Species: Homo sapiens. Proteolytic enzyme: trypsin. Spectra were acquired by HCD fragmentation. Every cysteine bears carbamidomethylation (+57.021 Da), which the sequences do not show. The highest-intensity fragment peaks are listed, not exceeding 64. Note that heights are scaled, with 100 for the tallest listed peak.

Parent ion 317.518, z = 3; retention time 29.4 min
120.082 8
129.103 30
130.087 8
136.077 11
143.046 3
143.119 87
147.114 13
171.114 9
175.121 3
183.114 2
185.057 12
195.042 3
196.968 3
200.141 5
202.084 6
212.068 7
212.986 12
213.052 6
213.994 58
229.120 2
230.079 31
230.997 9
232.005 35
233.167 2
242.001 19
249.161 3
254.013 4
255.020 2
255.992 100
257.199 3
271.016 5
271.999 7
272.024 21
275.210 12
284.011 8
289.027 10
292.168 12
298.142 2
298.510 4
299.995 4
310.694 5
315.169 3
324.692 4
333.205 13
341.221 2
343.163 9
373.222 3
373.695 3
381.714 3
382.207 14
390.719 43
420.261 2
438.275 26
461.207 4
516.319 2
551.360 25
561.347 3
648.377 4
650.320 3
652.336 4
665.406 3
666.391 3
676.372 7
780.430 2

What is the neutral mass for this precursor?
A neutral mass of 949.532 Da follows from (m/z − 1.00728) × 3.

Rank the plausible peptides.
GLDNLYKK (99%)

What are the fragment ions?
143.119 -> a2; 390.719 -> y6++; 129.103 -> y1-H2O; 438.275 -> y3; 551.360 -> y4; 382.207 -> y6-NH3++; 333.205 -> y5++; 147.114 -> y1; 275.210 -> y2; 136.077 -> Y immonium; 171.114 -> b2; 343.163 -> int LDN; 130.087 -> y1-NH3; 648.377 -> y5-NH3; 298.510 -> y7+++; 324.692 -> y5-NH3++; 257.199 -> y2-H2O; 665.406 -> y5; 381.714 -> y6-H2O++; 780.430 -> y6; 420.261 -> y3-H2O